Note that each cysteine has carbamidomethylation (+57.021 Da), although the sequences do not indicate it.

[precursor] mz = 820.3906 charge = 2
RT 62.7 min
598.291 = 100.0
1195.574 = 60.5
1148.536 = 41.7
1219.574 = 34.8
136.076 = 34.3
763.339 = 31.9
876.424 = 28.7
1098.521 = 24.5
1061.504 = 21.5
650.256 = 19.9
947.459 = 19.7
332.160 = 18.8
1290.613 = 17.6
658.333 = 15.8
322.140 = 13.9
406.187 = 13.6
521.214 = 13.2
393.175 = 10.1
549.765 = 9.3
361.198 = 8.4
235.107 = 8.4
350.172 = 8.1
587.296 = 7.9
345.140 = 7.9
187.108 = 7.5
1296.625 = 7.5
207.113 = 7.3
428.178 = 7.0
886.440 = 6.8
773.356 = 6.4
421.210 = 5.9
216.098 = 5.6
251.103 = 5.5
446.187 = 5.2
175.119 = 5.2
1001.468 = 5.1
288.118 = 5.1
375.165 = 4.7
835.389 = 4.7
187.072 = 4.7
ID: VSYAASNALLEDACR
P(correct): 99%
Alternatives: none in contention
Modifications: only the fixed ones | Precursor error: -0.3 ppm | Matched intensity: 56% | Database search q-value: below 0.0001
What each peak is: 175.12 -> y1; 406.19 -> y3; 521.21 -> y4; 650.26 -> y5; 763.34 -> y6; 876.42 -> y7; 947.46 -> y8; 1061.50 -> y9; 1148.54 -> y10; 1219.57 -> y11; 1290.61 -> y12; 187.11 -> b2; 350.17 -> b3; 421.21 -> b4; 332.16 -> b3-H2O; 187.07 -> int. DA; 207.11 -> int. YA-CO; 235.11 -> int. YA; 251.10 -> int. SY; 322.14 -> int. SYA; 393.18 -> int. SYAA; 136.08 -> immonium Y

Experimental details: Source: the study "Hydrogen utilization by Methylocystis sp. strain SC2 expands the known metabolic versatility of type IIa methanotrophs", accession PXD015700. The sample is from Methylocystis hydrogenophila. Sample conditions: strain: SC2; material: cells. The peptides result from digestion with trypsin. Recorded on Q Exactive.